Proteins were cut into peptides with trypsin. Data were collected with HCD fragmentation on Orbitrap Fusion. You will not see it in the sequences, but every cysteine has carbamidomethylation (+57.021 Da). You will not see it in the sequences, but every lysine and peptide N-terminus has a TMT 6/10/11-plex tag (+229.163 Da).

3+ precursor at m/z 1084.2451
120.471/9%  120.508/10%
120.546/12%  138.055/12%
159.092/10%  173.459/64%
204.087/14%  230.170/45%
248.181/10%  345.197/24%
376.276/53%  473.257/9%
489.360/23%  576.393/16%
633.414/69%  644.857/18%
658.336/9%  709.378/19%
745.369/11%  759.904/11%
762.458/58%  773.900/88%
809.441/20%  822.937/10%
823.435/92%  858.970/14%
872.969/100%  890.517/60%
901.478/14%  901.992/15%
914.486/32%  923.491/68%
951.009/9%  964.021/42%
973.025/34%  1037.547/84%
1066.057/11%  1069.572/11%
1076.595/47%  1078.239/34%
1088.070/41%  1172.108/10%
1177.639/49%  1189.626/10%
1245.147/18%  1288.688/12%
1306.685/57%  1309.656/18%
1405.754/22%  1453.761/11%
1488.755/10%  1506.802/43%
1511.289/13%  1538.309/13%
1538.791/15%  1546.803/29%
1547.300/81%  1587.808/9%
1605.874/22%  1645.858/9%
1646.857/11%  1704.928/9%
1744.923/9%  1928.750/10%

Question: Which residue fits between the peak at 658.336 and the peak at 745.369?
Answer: The gap comes to 87.033. The residue that fits is serine (S), residue mass 87.032.

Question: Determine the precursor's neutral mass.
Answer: In daltons, 3249.713, from (m/z − 1.00728) × 3.

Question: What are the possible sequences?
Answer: DQGQSWKEEVVTVETWQEGSLK (99%)

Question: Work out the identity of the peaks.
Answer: 159.09 Imm-W, 230.17 tag ion, 345.20 b1, 376.28 y1, 473.26 b2, 489.36 y2, 576.39 y3, 633.41 y4, 644.86 b7^2+, 658.34 b4, 709.38 b8^2+, 745.37 b5, 762.46 y5, 773.90 b9^2+, 823.44 b10^2+, 872.97 b11^2+, 890.52 y6, 914.49 b12-H2O^2+, 923.49 b12^2+, 964.02 b13-H2O^2+, 973.03 b13^2+, 1037.55 b14^2+, 1076.60 y7, 1078.24 parent-H2O^3+, 1088.07 b15^2+, 1172.11 b16-H2O^2+, 1177.64 y8, 1245.15 b17^2+, 1306.69 y9, 1309.66 b18^2+, 1405.75 y10, 1453.76 y21^2+, 1506.80 y11, 1546.80 b9, 1605.87 y12, 1645.86 b10, 1646.86 b10 isotope, 1704.93 y13, 1744.92 b11

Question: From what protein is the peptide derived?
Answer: Glutathione S-transferase P (GSTP1, P09211), residues 24 to 45.

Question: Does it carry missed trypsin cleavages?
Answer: 1, namely after K7.

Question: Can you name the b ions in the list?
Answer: b1, b2, b4, b5, b7, b8, b9, b10, b11, b12, b13, b14, b15, b17 and b18.

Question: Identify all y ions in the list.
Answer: y1, y2, y3, y4, y5, y6, y7, y8, y9, y10, y11, y12, y13 and y21.